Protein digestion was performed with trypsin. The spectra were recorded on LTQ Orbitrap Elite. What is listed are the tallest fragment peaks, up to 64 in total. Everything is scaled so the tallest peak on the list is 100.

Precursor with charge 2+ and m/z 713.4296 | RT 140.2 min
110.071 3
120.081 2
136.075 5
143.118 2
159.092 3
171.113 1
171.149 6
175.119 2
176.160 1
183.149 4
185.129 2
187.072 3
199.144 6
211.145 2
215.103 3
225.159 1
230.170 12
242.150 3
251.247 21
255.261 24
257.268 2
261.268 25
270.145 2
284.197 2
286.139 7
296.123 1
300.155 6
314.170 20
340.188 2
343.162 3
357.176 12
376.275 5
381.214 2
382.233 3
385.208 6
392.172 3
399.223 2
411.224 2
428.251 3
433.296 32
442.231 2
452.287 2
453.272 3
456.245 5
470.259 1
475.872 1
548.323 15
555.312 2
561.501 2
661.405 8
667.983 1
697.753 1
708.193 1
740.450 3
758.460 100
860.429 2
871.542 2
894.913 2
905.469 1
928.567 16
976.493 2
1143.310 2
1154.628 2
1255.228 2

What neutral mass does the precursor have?
It comes to 1424.845 Da, via (m/z − 1.00728) × 2.

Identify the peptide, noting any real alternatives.
VVDALGIPIDGK[+229.1629] - 99%

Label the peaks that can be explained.
y5 758.46, y2 433.30, b3 314.17, y7 928.57, y3 548.32, intact tag 230.17, int. DALG 357.18, y4 661.41, int. VDA 286.14, a2 171.15, int. DAL 300.16, b2 199.14, b4 385.21, y1 376.28, int. IP-CO 183.15, int. ALG 242.15, int. VD 215.10, int. DA 187.07, y5-H2O 740.45, int. VDAL 399.22, b6 555.31, int. IP 211.15, int. AL 185.13, int. LGI 284.20, int. LG-CO 143.12, y6 871.54, int. LG 171.11

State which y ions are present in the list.
y1, y2, y3, y4, y5, y6 and y7.

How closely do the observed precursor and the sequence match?
A theoretical m/z of 713.4294 puts the error at +0.3 ppm.